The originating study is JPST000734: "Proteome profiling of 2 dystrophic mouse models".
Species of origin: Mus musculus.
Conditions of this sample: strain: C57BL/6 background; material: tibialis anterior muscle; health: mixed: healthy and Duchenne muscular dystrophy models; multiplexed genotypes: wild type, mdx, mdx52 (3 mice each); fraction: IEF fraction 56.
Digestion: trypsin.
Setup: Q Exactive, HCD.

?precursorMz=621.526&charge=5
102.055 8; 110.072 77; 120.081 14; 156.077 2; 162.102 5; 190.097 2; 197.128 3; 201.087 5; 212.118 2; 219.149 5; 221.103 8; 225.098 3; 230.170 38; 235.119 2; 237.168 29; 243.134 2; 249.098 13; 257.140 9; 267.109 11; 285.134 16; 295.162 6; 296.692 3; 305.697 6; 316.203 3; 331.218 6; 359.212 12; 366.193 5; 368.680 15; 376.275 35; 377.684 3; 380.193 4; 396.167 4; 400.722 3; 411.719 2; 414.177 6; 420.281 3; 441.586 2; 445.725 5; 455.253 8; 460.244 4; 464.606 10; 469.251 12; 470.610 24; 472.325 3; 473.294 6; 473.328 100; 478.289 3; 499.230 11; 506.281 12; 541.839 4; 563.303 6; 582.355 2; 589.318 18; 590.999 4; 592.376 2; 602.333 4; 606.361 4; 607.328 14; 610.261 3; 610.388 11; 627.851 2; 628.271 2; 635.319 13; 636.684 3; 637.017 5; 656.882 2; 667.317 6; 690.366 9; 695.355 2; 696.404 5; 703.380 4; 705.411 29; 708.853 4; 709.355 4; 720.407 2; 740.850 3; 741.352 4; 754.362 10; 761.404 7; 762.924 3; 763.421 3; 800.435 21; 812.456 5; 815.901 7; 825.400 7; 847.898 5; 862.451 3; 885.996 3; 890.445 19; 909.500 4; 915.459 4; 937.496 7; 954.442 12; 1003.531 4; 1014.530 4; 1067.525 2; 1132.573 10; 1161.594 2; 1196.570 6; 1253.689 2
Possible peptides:
  (+229.16)-EFTM(+15.99)AEIEHFVDPTEK(+229.16)DHPK(+229.16), confident
Bond coverage: 18 of 19
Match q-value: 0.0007
Measured neutral mass: 3102.594 Da
Stretches of unproven order: K16-D17
Marked peaks: y1+ 376.275 | y2+ 473.328 | y2++ 237.168 | y3+ 610.388 | y3++ 305.697 | y5++ 541.839 | y6++ 606.361 | y7++ 656.882 | y8++ 705.411 | y8+++ 470.610 | y9++ 762.924 | y10++ 812.456 | y11++ 885.996 | y11+++ 590.999 | y12+++ 636.684 | b1+ 359.212 | b2+ 506.281 | b3+ 607.328 | b4+ 754.362 | b5+ 825.400 | b6+ 954.442 | b7+ 1067.525 | b8+ 1196.570 | b9++ 667.317 | b10++ 740.850 | b12++ 847.898 | y3-H2O+ 592.376 | y8-H2O++ 696.404 | b3-H2O+ 589.318 | b4-CH4SO+ 690.366 | b5-CH4SO+ 761.404 | b6-CH4SO+ 890.445 | b7-CH4SO+ 1003.531 | b8-CH4SO+ 1132.573 | a1+ 331.218 | a2+ 478.289 | internal-AE 201.087 | internal-HP 235.119 | internal-EI 243.134 | internal-EH-H2O 249.098 | internal-HF-CO 257.140 | internal-EH 267.109 | internal-HF 285.134 | internal-IEH 380.193 | internal-EHF-H2O 396.167 | internal-EHF 414.177 | internal-K(+229.16)D 473.294 | internal-HFVD 499.230 | internal-EK(+229.16)D 602.333 | internal-TEK(+229.16)D 703.380 | internal-PTEK(+229.16)D 800.435 | internal-PTEK(+229.16)DH 937.496 | imm. E 102.055 | imm. H 110.072 | imm. F 120.081 | whole tag 230.170 | y12+++ iso1 637.017 | b10++ iso1 741.352 | y9++ iso1 763.421